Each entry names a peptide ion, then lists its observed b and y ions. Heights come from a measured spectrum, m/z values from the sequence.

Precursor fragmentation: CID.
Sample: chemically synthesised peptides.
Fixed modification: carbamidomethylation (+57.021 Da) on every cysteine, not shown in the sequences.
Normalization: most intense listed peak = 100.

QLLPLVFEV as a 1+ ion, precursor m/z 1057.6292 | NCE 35
355.23: 5.0 b3
394.20: 2.0 y3
452.29: 2.0 b4
493.27: 4.0 y4
565.37: 10.0 b5
664.44: 39.0 b6
703.40: 100.0 y6
811.51: 26.0 b7
816.49: 32.0 y7
940.55: 61.0 b8

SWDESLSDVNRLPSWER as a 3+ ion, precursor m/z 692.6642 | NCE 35
274.12: 7.0 b2
389.15: 2.0 b3
472.26: 1.0 y7^2
518.19: 2.0 b4
529.28: 3.0 y8^2
578.81: 2.0 y9^2
605.22: 1.0 b5
636.33: 5.0 y10^2
645.29: 4.0 b11^2
674.33: 19.0 y5
679.84: 15.0 y11^2
701.83: 1.0 b12^2
718.30: 1.0 b6
736.39: 10.0 y12^2
779.90: 17.0 y13^2
787.41: 2.0 y6
844.42: 15.0 y14^2
901.94: 100.0 y15^2

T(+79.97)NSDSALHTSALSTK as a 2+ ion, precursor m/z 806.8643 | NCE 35
248.16: 3.0 y2
296.06: 2.0 b2
335.19: 30.0 y3
354.20: 2.0 y7^2
383.10: 5.0 b3
448.28: 15.0 y4
453.67: 2.0 b8^2
479.27: 3.0 y9^2
498.12: 6.0 b4
504.20: 8.0 b9^2
514.79: 8.0 y10^2
519.31: 18.0 y5
547.71: 3.0 b10^2
558.31: 42.0 y11^2
583.23: 11.0 b11^2
585.16: 4.0 b5
606.35: 32.0 y6
615.82: 16.0 y12^2
639.77: 6.0 b12^2
656.19: 9.0 b6
659.34: 93.0 y13^2
683.29: 9.0 b13^2
707.39: 52.0 y7
716.36: 100.0 y14^2
733.81: 13.0 b14^2
769.28: 8.0 b7
844.45: 59.0 y8
906.34: 15.0 b8
957.54: 40.0 y9
1007.38: 8.0 b9
1028.57: 12.0 y10
1094.42: 3.0 b10
1115.61: 33.0 y11
1165.45: 4.0 b11
1230.63: 7.0 y12
1278.54: 19.0 b12
1317.66: 4.0 y13
1365.57: 1.0 b13
1466.62: 5.0 b14

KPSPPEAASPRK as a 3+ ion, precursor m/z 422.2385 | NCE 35
147.11: 3.0 y1
157.10: 3.0 b3^2
200.64: 2.0 y3^2
226.15: 11.0 b2
244.15: 9.0 y4^2
254.15: 4.0 b5^2
279.67: 7.0 y5^2
303.21: 4.0 y2
313.19: 3.0 b3
315.19: 32.0 y6^2
318.67: 7.0 b6^2
354.19: 9.0 b7^2
379.71: 24.0 y7^2
389.71: 14.0 b8^2
400.27: 25.0 y3
410.24: 53.0 b4
428.24: 5.0 y8^2
433.22: 4.0 b9^2
476.76: 55.0 y9^2
481.75: 7.0 b10^2
487.30: 32.0 y4
507.29: 7.0 b5
520.28: 45.0 y10^2
558.34: 16.0 y5
559.80: 20.0 b11^2
568.81: 100.0 y11^2
629.37: 13.0 y6
636.34: 18.0 b6
707.37: 7.0 b7
758.42: 1.0 y7
778.41: 2.0 b8
855.47: 2.0 y8
952.52: 1.0 y9

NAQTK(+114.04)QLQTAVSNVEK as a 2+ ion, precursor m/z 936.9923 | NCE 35
276.16: 5.0 y2
314.15: 6.0 b3
375.22: 8.0 y3
415.19: 7.0 b4
489.27: 15.0 y4
576.30: 100.0 y5
599.81: 4.0 b10^2
649.35: 1.0 b11^2
657.33: 15.0 b5
675.37: 49.0 y6
692.86: 1.0 b12^2
729.90: 11.0 y12^2
746.40: 42.0 y7
749.88: 4.0 b13^2
780.42: 31.0 y13^2
785.39: 15.0 b6
799.42: 4.0 b14^2
844.45: 17.0 y14^2
847.45: 81.0 y8
863.94: 9.0 b15^2
879.97: 88.0 y15^2
898.47: 29.0 b7
975.51: 55.0 y9
1026.53: 24.0 b8
1088.59: 60.0 y10
1127.58: 13.0 b9
1198.62: 24.0 b10
1216.65: 63.0 y11
1297.69: 54.0 b11
1384.72: 10.0 b12
1458.79: 20.0 y12
1498.76: 5.0 b13
1559.84: 25.0 y13
1597.83: 12.0 b14
1726.87: 4.0 b15